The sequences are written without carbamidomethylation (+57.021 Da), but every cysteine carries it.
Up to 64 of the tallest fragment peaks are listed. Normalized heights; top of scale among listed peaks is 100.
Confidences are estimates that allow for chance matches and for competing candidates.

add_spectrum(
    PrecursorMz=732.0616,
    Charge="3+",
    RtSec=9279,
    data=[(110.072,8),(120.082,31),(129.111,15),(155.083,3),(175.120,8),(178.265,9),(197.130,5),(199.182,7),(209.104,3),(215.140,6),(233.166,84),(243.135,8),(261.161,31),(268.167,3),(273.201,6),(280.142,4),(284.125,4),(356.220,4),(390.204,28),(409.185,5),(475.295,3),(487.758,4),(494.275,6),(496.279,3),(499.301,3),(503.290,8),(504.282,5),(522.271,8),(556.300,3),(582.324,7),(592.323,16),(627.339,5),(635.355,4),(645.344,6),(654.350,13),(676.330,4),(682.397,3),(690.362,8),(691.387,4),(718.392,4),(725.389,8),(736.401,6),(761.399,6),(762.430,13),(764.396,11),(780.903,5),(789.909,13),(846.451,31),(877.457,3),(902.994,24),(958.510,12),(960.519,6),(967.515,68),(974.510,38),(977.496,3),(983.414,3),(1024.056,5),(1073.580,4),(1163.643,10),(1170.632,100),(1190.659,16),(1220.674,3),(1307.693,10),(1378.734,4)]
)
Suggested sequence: FIEIIEAAHPVPDAVGFAAAR
ID confidence: 0.99
PTMs: none | Elemental formula: C102H156N26O28 | Theoretical neutral mass: 2193.1582 Da | Error: +2.2 ppm | Intensity explained: 79% | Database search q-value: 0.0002 | Protein match: Hydroxypyruvate reductase protein (ttuD, Q2K997) | Protein's organism: Rhizobium etli
Fragment ions: 175.12 -> y1, 592.32 -> y6, 691.39 -> y7, 762.43 -> y8, 877.46 -> y9, 974.51 -> y10, 487.76 -> y10^2, 1073.58 -> y11, 1170.63 -> y12, 1307.69 -> y13, 654.35 -> y13^2, 1378.73 -> y14, 725.39 -> y15^2, 789.91 -> y16^2, 846.45 -> y17^2, 902.99 -> y18^2, 967.52 -> y19^2, 1024.06 -> y20^2, 261.16 -> b2, 390.20 -> b3, 503.29 -> b4, 1220.67 -> b11, 645.34 -> y13-H2O^2, 780.90 -> y16-H2O^2, 958.51 -> y19-H2O^2, 233.17 -> a2, 475.30 -> a4, 197.13 -> internal PV, 209.10 -> internal AH, 215.14 -> internal IE-CO, 243.14 -> internal IE, 280.14 -> internal AAH, 284.13 -> internal PDA, 356.22 -> internal IEI, 409.19 -> internal EAAH, 110.07 -> imm(H), 120.08 -> imm(F)

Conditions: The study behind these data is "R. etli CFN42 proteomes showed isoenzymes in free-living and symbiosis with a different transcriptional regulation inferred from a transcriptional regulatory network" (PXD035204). The analysed material came from Rhizobium etli CFN 42. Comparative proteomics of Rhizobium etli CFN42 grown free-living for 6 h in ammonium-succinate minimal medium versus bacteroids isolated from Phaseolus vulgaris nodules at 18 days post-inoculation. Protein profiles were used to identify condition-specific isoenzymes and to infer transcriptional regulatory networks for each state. Sample details: strain: CFN42; material: bacteroids from root nodules; setting: symbiosis with Phaseolus vulgaris; time: 18 days post-inoculation. Proteins were cut into peptides with trypsin. Precursors were fragmented using HCD; instrument: LTQ.